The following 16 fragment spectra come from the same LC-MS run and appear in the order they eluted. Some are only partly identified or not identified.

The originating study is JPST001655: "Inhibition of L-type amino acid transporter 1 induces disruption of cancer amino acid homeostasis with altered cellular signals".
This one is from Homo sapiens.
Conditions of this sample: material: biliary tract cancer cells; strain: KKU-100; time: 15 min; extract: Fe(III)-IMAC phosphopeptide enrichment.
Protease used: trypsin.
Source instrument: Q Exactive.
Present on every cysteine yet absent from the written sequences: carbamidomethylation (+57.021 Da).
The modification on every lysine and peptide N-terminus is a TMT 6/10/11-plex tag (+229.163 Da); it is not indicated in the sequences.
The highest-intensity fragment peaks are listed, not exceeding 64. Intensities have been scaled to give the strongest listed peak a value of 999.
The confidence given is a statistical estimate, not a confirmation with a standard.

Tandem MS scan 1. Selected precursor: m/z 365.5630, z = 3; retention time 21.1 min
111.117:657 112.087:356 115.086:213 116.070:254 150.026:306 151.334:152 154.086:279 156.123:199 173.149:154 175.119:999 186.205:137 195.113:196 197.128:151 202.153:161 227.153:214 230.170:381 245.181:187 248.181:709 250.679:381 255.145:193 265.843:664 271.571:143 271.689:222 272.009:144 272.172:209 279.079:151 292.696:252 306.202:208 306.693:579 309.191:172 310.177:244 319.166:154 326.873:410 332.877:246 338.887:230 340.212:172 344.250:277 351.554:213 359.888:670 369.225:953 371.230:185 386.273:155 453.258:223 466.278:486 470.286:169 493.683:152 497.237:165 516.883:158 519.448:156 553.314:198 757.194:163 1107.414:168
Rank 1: RRSPPPR [fairly high]
Modified residues: only the fixed ones; Mass error: +0.0 ppm; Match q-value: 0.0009; Precursor neutral mass: 1093.667 Da
Fragment matches: y1 175.119 | y2 272.172 | y3 369.225 | y4 466.278 | y5 553.314 | b1 386.273 | b2++ 271.689 | y2-NH3 255.145 | b3-H2O++ 306.202 | b3-NH3++ 306.693 | prec-NH3+++ 359.888 | immonium R-NH3 112.087 | intact tag 230.170

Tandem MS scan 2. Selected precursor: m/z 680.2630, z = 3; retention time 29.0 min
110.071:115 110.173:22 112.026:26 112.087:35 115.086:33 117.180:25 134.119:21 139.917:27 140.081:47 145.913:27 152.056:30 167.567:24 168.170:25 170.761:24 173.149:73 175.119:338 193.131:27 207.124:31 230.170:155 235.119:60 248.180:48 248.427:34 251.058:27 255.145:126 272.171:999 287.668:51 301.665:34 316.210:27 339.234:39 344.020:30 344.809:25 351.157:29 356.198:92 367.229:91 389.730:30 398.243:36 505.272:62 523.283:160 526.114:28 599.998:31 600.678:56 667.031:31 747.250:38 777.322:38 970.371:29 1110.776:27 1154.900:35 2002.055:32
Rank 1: HSS[Phospho]PHQS[Phospho]EDEEDPR [medium]; HS[Phospho]SPHQS[Phospho]EDEEDPR [very low]
The doubt is over which residue is modified.
Taxon: Homo sapiens; Precursor neutral mass: 2037.767 Da
Fragment matches (top candidate): y1 175.119 | y2 272.171 | b1 367.229 | y2-NH3 255.145 | b3-H3PO4 523.283 | a1 339.234 | internal-PH-CO 207.124 | internal-PH 235.119 | immonium H 110.071 | immonium R-NH3 112.087 | intact tag 230.170

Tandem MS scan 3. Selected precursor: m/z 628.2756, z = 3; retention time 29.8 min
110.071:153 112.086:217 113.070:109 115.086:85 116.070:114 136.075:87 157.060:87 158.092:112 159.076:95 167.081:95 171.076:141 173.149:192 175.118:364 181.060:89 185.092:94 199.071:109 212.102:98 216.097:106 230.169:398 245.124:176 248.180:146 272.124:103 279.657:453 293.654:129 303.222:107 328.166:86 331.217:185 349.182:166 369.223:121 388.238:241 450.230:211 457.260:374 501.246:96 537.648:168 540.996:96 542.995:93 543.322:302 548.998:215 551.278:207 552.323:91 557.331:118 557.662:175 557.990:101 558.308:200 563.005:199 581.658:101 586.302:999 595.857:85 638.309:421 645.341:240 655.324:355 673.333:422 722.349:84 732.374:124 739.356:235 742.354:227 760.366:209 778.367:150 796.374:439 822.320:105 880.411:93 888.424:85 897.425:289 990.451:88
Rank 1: TGS[Phospho]ESSQTGTSTTSSR [fairly high]
Modified residues: phosphorylation on S3; Mass error: -5.6 ppm; Taxon: Homo sapiens; Precursor neutral mass: 1881.805 Da
Fragment matches: y1 175.118 | y3 349.182 | y4 450.230 | y5 551.278 | y6 638.309 | y7 739.356 | y8 796.374 | y9 897.425 | b1 331.217 | b2 388.238 | y1-NH3 158.092 | y2-NH3 245.124 | y8-H2O 778.367 | b3-H3PO4 457.260 | b4-H3PO4 586.302 | b5-H3PO4 673.333 | b6-H3PO4 760.366 | b7-H3PO4 888.424 | a1 303.222 | internal-TG 159.076 | internal-SQ 216.097 | immonium R-NH3 112.086 | intact tag 230.169

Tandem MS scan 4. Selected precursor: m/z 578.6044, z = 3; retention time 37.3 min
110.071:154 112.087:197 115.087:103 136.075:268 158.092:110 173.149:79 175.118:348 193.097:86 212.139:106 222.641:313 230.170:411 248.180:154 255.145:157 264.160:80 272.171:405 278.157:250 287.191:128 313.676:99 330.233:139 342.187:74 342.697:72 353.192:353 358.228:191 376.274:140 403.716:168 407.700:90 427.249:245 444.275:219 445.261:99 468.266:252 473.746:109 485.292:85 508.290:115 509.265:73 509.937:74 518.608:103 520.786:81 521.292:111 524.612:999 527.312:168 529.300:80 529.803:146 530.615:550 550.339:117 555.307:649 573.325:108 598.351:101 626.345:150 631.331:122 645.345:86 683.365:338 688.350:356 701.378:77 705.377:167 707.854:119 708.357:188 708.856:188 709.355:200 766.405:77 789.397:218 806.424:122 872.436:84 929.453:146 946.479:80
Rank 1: GAS[Phospho]QAGM[Oxidation]TGYGRPR [high]
Modified residues: phosphorylation on S3 and oxidation on M7; Mass error: -0.3 ppm; Taxon: Homo sapiens; Precursor neutral mass: 1732.791 Da
Fragment matches: y1 175.118 | y2 272.171 | y4 485.292 | y6 705.377 | y6++ 353.192 | y7 806.424 | y7++ 403.716 | b1 287.191 | b2 358.228 | y1-NH3 158.092 | y2-NH3 255.145 | y4-NH3 468.266 | y5-NH3 631.331 | y6-NH3 688.350 | y7-NH3 789.397 | y9-CH4SO 946.479 | b3-H3PO4 427.249 | b4-H3PO4 555.307 | b5-H3PO4 626.345 | b6-H3PO4 683.365 | a2 330.233 | immonium R-NH3 112.087 | immonium Y 136.075 | intact tag 230.170

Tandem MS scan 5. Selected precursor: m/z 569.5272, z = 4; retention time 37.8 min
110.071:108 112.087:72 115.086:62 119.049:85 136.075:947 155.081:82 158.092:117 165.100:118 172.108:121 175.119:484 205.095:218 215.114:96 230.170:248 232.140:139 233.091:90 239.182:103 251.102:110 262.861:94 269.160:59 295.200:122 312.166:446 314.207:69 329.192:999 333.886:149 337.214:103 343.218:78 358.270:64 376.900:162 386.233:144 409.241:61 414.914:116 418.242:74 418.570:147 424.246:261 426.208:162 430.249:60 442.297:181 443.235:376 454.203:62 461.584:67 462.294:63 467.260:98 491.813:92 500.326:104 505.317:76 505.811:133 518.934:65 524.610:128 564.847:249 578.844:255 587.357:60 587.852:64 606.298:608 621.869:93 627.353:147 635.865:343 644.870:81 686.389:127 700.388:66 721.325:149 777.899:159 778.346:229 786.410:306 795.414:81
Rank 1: RKAS[Phospho]GSENEGDYNPGR [fairly high]; RKASGS[Phospho]ENEGDYNPGR [very low]
The doubt is over which residue is modified.
Modified residues: phosphorylation on S4; Mass error: +0.0 ppm; Taxon: Homo sapiens; Precursor neutral mass: 2274.080 Da
Fragment matches (top candidate): y1 175.119 | y2 232.140 | y3 329.192 | y3++ 165.100 | y4 443.235 | y5 606.298 | y6 721.325 | y7 778.346 | y8++ 454.203 | y1-NH3 158.092 | y2-NH3 215.114 | y3-NH3 312.166 | y4-NH3 426.208 | b4-H3PO4++ 442.297 | b7-H3PO4++ 578.844 | b8-H3PO4++ 635.865 | b9-H3PO4++ 700.388 | b11-H3PO4++ 786.410 | internal-PG 155.081 | immonium R-NH3 112.087 | immonium Y 136.075 | intact tag 230.170

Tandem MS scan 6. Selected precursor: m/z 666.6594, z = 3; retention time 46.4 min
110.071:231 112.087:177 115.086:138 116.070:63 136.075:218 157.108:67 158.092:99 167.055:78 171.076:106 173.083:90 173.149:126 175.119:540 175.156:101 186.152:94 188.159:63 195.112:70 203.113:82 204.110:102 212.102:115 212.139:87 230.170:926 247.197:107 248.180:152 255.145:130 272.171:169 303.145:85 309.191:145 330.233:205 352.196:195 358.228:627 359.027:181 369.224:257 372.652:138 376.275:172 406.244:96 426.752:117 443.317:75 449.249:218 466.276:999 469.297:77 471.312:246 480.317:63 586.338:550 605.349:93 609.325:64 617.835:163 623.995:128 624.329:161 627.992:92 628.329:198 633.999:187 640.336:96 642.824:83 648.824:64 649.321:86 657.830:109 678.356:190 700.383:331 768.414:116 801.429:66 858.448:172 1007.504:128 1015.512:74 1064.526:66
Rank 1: QIDNTGSS[Phospho]TYRPPPR [low]; QIDNTGS[Phospho]STYRPPPR [very low]; QIDNTGSST[Phospho]YRPPPR [very low]
The doubt is over which residue is modified.
Taxon: Homo sapiens; Precursor neutral mass: 1996.956 Da
Fragment matches (top candidate): y1 175.119 | y2 272.171 | y3 369.224 | y4 466.276 | b1 358.228 | b2 471.312 | b3 586.338 | b4 700.383 | b5 801.429 | b6 858.448 | y1-H2O 157.108 | y1-NH3 158.092 | y2-NH3 255.145 | y3-NH3 352.196 | y4-NH3 449.249 | y5-NH3 605.349 | y6-NH3 768.414 | y12-H3PO4++ 657.830 | a1 330.233 | a2 443.317 | prec-H3PO4+++ 633.999 | internal-PP 195.112 | immonium R-NH3 112.087 | immonium Y 136.075 | intact tag 230.170

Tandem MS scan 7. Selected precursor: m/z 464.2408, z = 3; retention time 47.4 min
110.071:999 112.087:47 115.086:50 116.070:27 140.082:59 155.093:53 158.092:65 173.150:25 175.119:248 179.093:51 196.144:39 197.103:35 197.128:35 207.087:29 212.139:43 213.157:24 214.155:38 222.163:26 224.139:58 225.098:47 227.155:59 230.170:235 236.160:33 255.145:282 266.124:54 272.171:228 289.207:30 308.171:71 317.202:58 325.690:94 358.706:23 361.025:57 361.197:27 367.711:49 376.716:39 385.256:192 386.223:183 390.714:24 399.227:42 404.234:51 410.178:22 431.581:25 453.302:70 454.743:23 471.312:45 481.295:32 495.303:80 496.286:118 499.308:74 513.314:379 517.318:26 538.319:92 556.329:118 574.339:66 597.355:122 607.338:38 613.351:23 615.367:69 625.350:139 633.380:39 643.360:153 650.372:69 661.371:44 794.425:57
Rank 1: SSLGS[Phospho]HQLPR [medium]; SS[Phospho]LGSHQLPR [very low]
The doubt is over which residue is modified.
Taxon: Homo sapiens; Precursor neutral mass: 1389.701 Da
Fragment matches (top candidate): y1 175.119 | y2 272.171 | y3 385.256 | y4 513.314 | y5 650.372 | y5++ 325.690 | b1 317.202 | b2 404.234 | b3 517.318 | b4 574.339 | y1-NH3 158.092 | y2-NH3 255.145 | y4-H2O 495.303 | y4-NH3 496.286 | b2-H2O 386.223 | b3-H2O 499.308 | b4-H2O 556.329 | b5-H3PO4 643.360 | b6-H3PO4++ 390.714 | b7-H3PO4++ 454.743 | a1 289.207 | prec-H3PO4+++ 431.581 | internal-HQ 266.124 | immonium H 110.071 | immonium R-NH3 112.087 | intact tag 230.170

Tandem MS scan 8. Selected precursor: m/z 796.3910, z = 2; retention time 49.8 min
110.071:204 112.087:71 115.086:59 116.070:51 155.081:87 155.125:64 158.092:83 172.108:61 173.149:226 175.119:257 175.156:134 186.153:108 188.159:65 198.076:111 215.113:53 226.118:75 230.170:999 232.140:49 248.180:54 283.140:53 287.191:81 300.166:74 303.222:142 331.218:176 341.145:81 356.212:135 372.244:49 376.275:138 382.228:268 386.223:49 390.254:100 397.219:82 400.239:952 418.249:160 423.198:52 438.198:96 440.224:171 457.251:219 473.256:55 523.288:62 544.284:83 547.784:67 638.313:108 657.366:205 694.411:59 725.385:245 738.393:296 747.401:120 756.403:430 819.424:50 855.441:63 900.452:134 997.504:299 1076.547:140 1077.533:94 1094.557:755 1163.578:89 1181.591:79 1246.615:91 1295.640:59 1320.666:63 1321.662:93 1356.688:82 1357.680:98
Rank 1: TS[Phospho]PPGGELSPGAGR [high]
Modified residues: phosphorylation on S2; Mass error: +4.3 ppm; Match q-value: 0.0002; Taxon: Homo sapiens; Precursor neutral mass: 1590.767 Da
Fragment matches: y1 175.119 | y2 232.140 | y5 457.251 | y6 544.284 | y7 657.366 | y10 900.452 | y11 997.504 | y12 1094.557 | y12++ 547.784 | b1 331.218 | y1-NH3 158.092 | y2-NH3 215.113 | y5-NH3 440.224 | y12-H2O 1076.547 | y12-NH3 1077.533 | y13-H3PO4 1163.578 | b2-H3PO4 400.239 | a1 303.222 | prec-H3PO4++ 747.401 | internal-PG 155.081 | internal-PGA 226.118 | internal-PGAG 283.140 | internal-PGGE 341.145 | internal-PPGGE 438.198 | immonium R-NH3 112.087 | intact tag 230.170

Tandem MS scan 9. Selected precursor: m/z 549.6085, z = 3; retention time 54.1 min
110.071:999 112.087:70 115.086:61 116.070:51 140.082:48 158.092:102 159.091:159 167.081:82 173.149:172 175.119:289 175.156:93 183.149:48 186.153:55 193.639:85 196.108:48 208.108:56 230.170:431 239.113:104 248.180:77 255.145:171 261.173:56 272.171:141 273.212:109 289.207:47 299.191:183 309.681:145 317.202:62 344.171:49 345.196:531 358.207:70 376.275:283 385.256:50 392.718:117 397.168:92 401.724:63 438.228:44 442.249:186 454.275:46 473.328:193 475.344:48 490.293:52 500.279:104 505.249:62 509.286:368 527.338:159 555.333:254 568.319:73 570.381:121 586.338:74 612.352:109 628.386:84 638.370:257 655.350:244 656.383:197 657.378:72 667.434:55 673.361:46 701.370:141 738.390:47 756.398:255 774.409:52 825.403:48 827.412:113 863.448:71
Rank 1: DPLTHTSNS[Phospho]LPR [medium]; DPLTHTS[Phospho]NSLPR [very low]; DPLTHT[Phospho]SNSLPR [very low]
The doubt is over which residue is modified.
Taxon: Homo sapiens; Precursor neutral mass: 1645.804 Da
Fragment matches (top candidate): y1 175.119 | y2 272.171 | y3 385.256 | b1 345.196 | b2 442.249 | b3 555.333 | b4 656.383 | y1-NH3 158.092 | y2-NH3 255.145 | y4-H3PO4 454.275 | y5-H3PO4 568.319 | y6-H3PO4 655.350 | y7-H3PO4 756.398 | b4-H2O 638.370 | a1 317.202 | a3 527.338 | a4 628.386 | internal-TH 239.113 | immonium H 110.071 | immonium R-NH3 112.087 | intact tag 230.170

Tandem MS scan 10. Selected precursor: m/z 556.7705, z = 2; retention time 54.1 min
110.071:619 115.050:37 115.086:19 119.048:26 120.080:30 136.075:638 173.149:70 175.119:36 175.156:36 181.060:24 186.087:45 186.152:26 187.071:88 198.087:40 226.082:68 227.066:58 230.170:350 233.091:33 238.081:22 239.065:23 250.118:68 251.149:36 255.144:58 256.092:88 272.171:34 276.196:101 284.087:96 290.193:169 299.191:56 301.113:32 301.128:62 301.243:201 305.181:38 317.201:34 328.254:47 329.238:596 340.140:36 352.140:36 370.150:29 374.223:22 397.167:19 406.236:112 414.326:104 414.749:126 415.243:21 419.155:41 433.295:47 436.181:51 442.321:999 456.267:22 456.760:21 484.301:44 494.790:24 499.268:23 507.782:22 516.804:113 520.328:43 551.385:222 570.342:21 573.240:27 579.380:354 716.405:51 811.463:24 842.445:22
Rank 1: VLHYS[Phospho]QG [low]
Precursor neutral mass: 1111.526 Da
Fragment matches: b1 329.238 | b2 442.321 | b3 579.380 | y2-H2O 186.087 | y2-NH3 187.071 | y4-H3PO4 436.181 | y5-H3PO4 573.240 | b5-H3PO4 811.463 | b5-H3PO4++ 406.236 | a1 301.243 | a2 414.326 | a3 551.385 | prec-H3PO4++ 507.782 | internal-LH 251.149 | internal-HY 301.128 | immonium H 110.071 | immonium Y 136.075 | intact tag 230.170

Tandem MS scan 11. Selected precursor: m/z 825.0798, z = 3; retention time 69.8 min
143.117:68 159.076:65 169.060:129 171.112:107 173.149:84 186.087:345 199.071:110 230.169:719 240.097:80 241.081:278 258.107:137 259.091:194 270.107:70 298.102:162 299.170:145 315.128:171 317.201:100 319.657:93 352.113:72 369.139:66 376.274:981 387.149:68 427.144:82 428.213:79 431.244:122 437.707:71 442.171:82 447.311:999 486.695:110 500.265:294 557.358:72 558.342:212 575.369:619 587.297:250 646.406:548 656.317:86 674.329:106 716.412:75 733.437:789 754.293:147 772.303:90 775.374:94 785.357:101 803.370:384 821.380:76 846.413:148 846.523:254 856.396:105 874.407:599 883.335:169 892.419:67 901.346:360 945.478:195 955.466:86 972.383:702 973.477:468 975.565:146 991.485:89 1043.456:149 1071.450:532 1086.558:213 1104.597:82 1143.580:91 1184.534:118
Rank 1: SNS[Phospho]SSEAVLGQEELSAQAK [fairly high]; SNSS[Phospho]SEAVLGQEELSAQAK [very low]
The doubt is over which residue is modified.
Modified residues: phosphorylation on S3; Mass error: +1.0 ppm; Taxon: Homo sapiens; Precursor neutral mass: 2472.218 Da
Fragment matches (top candidate): y1 376.274 | y2 447.311 | y3 575.369 | y4 646.406 | y5 733.437 | y6 846.523 | y7 975.565 | y8 1104.597 | b1 317.201 | b2 431.244 | b5 772.303 | b6 901.346 | b7 972.383 | b8 1071.450 | b9 1184.534 | y3-H2O 557.358 | y3-NH3 558.342 | y5-NH3 716.412 | b3-H3PO4 500.265 | b4-H3PO4 587.297 | b5-H3PO4 674.329 | b5-H2O 754.293 | b6-H3PO4 803.370 | b6-H2O 883.335 | b7-H3PO4 874.407 | b8-H3PO4 973.477 | b9-H3PO4 1086.558 | b10-H3PO4 1143.580 | a8 1043.456 | internal-AV-CO 143.117 | internal-SA 159.076 | internal-AV 171.112 | internal-GQ 186.087 | internal-QE-H2O 240.097 | internal-EE-H2O 241.081 | internal-QE 258.107 | internal-EE 259.091 | internal-LGQ 299.170 | internal-GQE 315.128 | internal-QEE-H2O 369.139 | internal-QEE 387.149 | internal-LGQE 428.213 | intact tag 230.169

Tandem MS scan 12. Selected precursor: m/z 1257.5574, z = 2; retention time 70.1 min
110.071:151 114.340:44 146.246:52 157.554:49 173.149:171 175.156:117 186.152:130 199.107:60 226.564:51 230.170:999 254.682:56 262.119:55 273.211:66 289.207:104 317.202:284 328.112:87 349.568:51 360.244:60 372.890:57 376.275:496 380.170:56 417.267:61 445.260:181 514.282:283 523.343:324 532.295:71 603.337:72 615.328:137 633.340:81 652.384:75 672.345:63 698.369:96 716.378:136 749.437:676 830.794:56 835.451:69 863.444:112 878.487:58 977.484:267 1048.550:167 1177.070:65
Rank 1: SQSTT[Phospho]FNPDDM[Oxidation]SEPEFK [fairly high]; SQST[Phospho]TFNPDDM[Oxidation]SEPEFK [very low]
The doubt is over which residue is modified.
Modified residues: phosphorylation on T5 and oxidation on M11; Mass error: -2.9 ppm; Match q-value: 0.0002; Taxon: Homo sapiens; Precursor neutral mass: 2513.100 Da
Fragment matches (top candidate): y1 376.275 | y2 523.343 | y3 652.384 | y4 749.437 | y5 878.487 | b1 317.202 | b2 445.260 | b3 532.295 | b4 633.340 | y7-CH4SO 1048.550 | b3-H2O 514.282 | b4-H2O 615.328 | b5-H3PO4 716.378 | b6-H3PO4 863.444 | b7-H3PO4 977.484 | a1 289.207 | a2 417.267 | internal-FN 262.119 | internal-PDD 328.112 | intact tag 230.170

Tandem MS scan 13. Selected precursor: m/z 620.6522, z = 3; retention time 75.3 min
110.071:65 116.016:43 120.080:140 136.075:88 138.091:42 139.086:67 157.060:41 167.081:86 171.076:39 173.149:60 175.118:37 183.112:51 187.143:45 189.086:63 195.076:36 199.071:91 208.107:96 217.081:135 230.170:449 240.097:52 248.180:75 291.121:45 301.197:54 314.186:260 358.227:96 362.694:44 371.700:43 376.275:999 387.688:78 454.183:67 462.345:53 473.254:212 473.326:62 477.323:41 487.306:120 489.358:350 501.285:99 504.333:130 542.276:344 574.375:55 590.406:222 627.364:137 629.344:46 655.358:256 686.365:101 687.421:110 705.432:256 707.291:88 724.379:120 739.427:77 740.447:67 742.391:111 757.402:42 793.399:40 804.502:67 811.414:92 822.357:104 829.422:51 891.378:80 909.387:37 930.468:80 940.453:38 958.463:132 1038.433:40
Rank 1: QDS[Phospho]LSSEVDTLK [high]
Modified residues: phosphorylation on S3; Mass error: +0.9 ppm; Taxon: Homo sapiens; Precursor neutral mass: 1858.935 Da
Fragment matches: y1 376.275 | y2 489.358 | y3 590.406 | y4 705.432 | y5 804.502 | b1 358.227 | b2 473.254 | y4-H2O 687.421 | b3-H3PO4 542.276 | b4-H3PO4 655.358 | b5-H3PO4 742.391 | b5-H2O 822.357 | b6-H3PO4 829.422 | b6-H2O 909.387 | b7-H3PO4 958.463 | b7-H2O 1038.433 | prec++ 930.468 | internal-SE-CO 189.086 | internal-SE-H2O 199.071 | internal-SE 217.081 | intact tag 230.170

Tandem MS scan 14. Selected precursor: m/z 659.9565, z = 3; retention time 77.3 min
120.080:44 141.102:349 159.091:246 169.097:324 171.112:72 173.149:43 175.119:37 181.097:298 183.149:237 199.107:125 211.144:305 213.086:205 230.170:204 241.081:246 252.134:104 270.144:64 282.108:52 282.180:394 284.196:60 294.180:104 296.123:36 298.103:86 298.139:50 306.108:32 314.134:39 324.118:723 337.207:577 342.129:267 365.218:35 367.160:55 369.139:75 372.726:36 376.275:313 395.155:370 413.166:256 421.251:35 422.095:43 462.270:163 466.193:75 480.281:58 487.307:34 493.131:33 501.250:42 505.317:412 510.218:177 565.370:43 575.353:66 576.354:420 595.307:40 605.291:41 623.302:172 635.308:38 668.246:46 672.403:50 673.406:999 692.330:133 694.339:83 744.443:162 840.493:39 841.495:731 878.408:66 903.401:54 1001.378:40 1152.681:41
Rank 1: SS[Phospho]DSWEVWGSASTNR [low]; S[Phospho]SDSWEVWGSASTNR [low]
The doubt is over which residue is modified.
Taxon: Homo sapiens; Precursor neutral mass: 1976.848 Da
Fragment matches (top candidate): y1 175.119 | y6 635.308 | y7 692.330 | y8 878.408 | b6 1001.378 | b2-H2O 466.193 | b3-H3PO4 501.250 | b4-H2O 668.246 | b6-H3PO4 903.401 | immonium W 159.091 | intact tag 230.170

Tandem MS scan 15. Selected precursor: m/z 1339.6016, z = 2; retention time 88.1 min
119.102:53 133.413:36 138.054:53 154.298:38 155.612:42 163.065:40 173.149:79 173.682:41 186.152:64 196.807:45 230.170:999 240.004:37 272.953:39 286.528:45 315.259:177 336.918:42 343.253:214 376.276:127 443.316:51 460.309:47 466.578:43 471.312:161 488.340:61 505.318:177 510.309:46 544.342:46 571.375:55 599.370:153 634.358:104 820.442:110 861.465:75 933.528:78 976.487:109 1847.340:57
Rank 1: IQQFDDGGS[Phospho]DEEDIWEEK [high]
Modified residues: phosphorylation on S9; Mass error: +1.8 ppm; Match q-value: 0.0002; Taxon: Homo sapiens; Precursor neutral mass: 2677.189 Da
Fragment matches: y1 376.276 | y2 505.318 | y3 634.358 | y4 820.442 | y5 933.528 | b1 343.253 | b2 471.312 | b3 599.370 | b5 861.465 | b6 976.487 | a1 315.259 | a2 443.316 | a3 571.375 | intact tag 230.170

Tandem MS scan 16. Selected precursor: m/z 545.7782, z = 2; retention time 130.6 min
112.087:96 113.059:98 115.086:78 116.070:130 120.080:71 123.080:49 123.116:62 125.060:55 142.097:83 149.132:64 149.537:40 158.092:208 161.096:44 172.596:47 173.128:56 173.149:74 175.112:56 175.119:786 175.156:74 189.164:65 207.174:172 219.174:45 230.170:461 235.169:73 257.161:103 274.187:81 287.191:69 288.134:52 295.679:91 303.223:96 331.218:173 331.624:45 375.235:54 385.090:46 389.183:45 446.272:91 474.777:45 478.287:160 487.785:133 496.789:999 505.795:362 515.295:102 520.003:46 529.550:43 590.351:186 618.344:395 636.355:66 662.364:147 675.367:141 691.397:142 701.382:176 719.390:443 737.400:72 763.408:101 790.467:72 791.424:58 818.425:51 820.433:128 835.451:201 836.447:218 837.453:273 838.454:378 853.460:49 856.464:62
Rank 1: TFS[Phospho]ATVR [fairly high]; TFSAT[Phospho]VR [very low]
The doubt is over which residue is modified.
Modified residues: phosphorylation on S3; Mass error: -0.4 ppm; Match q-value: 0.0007; Taxon: Homo sapiens; Precursor neutral mass: 1089.542 Da
Fragment matches (top candidate): y1 175.119 | y2 274.187 | y3 375.235 | y4 446.272 | b1 331.218 | b2 478.287 | y1-NH3 158.092 | y2-NH3 257.161 | y5-H3PO4 515.295 | y6-H3PO4 662.364 | b4-H3PO4 618.344 | b5-H3PO4 719.390 | a1 303.223 | prec-H3PO4++ 496.789 | immonium R-NH3 112.087 | immonium F 120.080 | intact tag 230.170